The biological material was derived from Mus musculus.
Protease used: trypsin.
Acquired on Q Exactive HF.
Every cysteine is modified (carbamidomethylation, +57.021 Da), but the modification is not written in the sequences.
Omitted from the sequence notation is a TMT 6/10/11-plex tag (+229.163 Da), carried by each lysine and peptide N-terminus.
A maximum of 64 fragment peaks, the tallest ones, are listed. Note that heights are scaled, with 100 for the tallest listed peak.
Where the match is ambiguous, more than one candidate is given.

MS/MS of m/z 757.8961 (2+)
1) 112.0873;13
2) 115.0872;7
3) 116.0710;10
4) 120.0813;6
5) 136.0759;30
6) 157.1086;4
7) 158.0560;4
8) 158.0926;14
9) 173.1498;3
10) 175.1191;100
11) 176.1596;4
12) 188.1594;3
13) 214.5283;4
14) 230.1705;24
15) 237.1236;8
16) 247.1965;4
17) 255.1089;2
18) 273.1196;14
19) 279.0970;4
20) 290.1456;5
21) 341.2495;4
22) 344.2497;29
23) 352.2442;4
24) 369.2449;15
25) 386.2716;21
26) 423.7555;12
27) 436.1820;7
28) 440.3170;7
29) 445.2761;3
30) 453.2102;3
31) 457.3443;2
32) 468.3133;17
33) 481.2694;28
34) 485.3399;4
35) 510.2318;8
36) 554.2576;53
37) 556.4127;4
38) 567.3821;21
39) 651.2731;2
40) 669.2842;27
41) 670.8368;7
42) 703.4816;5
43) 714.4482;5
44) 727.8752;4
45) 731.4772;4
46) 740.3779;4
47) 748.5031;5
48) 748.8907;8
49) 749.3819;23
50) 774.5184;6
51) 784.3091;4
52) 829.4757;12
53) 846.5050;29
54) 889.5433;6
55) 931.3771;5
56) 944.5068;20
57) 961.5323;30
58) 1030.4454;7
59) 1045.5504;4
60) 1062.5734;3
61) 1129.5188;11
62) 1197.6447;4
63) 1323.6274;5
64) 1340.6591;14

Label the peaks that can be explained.
175.1191: y1, 290.1456: y2, 453.2102: y3, 554.2576: y4, 669.2842: y5, 784.3091: y6, 931.3771: y7, 1030.4454: y8, 1129.5188: y9, 386.2716: b1, 485.3399: b2, 731.4772: b4, 846.5050: b5, 423.7555: b5^2+, 961.5323: b6, 481.2694: b6^2+, 1062.5734: b7, 1340.6591: b9, 670.8368: b9^2+, 157.1086: y1-18, 158.0926: y1-17, 273.1196: y2-17, 436.1820: y3-17, 651.2731: y5-18, 468.3133: b2-17, 567.3821: b3-17, 714.4482: b4-17, 829.4757: b5-17, 944.5068: b6-17, 1045.5504: b7-17, 457.3443: a2, 556.4127: a3, 703.4816: a4, 748.8907: precursor-18^2+, 749.3819: precursor-17^2+, 279.0970: internal-YD, 112.0873: imm R-17, 120.0813: imm F, 136.0759: imm Y, 230.1705: intact tag

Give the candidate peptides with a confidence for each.
RVVFDDTYDR (very high)

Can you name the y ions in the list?
y1, y2, y3, y4, y5, y6, y7, y8 and y9.

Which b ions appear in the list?
b1, b2, b4, b5, b6, b7 and b9.